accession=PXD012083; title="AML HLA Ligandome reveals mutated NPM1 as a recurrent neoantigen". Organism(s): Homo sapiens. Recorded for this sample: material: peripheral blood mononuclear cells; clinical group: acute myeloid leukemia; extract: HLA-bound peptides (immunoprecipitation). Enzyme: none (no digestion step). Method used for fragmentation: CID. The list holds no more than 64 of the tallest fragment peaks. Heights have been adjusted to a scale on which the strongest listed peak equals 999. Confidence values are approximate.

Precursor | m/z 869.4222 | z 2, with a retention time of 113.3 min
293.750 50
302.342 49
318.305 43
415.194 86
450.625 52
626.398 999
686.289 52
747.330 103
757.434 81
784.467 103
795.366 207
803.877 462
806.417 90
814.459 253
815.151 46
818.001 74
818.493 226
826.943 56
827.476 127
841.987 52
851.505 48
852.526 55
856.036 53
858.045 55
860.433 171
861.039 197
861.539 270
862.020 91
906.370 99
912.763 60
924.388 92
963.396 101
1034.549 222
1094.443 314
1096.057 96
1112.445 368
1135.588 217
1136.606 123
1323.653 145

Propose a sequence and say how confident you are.
1. GASQAGMTGYGMPRQIL - confident

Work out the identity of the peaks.
* 415.194 = b5
* 626.398 = y5
* 686.289 = b8-H2O
* 747.330 = b15(2+)
* 757.434 = y6
* 795.366 = b16-NH3(2+)
* 803.877 = b16(2+)
* 814.459 = y7
* 860.433 = prec-H2O(2+)
* 906.370 = b10-H2O
* 924.388 = b10
* 963.396 = b11-H2O
* 1034.549 = y9
* 1094.443 = b12-H2O
* 1112.445 = b12
* 1135.588 = y10
* 1323.653 = y12